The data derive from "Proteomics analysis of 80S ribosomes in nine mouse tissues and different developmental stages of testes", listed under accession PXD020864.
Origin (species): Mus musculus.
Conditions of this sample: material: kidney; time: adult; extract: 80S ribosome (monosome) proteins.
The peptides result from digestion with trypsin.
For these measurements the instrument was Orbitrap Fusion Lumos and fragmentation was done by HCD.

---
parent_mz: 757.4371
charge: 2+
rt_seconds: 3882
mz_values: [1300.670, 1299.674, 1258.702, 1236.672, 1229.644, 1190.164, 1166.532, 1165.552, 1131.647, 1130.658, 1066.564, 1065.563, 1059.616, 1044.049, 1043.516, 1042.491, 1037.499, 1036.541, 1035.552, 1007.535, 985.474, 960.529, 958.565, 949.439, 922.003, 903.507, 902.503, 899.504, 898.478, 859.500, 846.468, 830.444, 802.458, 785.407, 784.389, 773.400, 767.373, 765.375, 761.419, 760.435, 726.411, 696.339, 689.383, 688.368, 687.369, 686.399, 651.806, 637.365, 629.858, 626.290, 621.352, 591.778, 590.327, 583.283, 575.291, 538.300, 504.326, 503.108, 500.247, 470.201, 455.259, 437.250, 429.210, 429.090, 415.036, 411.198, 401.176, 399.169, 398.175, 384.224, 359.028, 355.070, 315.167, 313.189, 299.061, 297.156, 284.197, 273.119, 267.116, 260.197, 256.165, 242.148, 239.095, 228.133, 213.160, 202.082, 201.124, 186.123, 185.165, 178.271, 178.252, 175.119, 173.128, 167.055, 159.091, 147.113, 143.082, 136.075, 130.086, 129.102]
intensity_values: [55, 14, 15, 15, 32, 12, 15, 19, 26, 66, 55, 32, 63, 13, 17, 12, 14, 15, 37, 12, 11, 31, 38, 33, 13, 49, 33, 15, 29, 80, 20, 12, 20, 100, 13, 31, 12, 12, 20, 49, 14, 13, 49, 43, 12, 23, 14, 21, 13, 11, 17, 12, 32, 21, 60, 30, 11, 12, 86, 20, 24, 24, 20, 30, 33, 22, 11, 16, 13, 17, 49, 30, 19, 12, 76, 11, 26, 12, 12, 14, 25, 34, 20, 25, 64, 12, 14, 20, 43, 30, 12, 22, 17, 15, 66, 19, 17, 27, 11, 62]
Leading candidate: [+43.0058]-VLQATVVAVGSGGKGK [0.70]
Interpreted peaks: 147.113 [y_1], 590.327 [y_7], 689.383 [y_8], 760.435 [y_9], 859.500 [y_10], 958.565 [y_11], 1059.616 [y_12], 1130.658 [y_13], 1258.702 [y_14], 629.858 [y_14++], 686.399 [y_15++], 143.082 [b_1], 256.165 [b_2], 384.224 [b_3], 455.259 [b_4], 129.102 [y_1-H2O], 130.086 [y_1-NH3], 186.123 [y_2-H2O], 621.352 [y_14-NH3++], 437.250 [b_4-H2O], 538.300 [b_5-H2O], 637.365 [b_6-H2O], 202.082 [internal GSG], 228.133 [internal AVG], 313.189 [internal LQA], 315.167 [internal AVGS]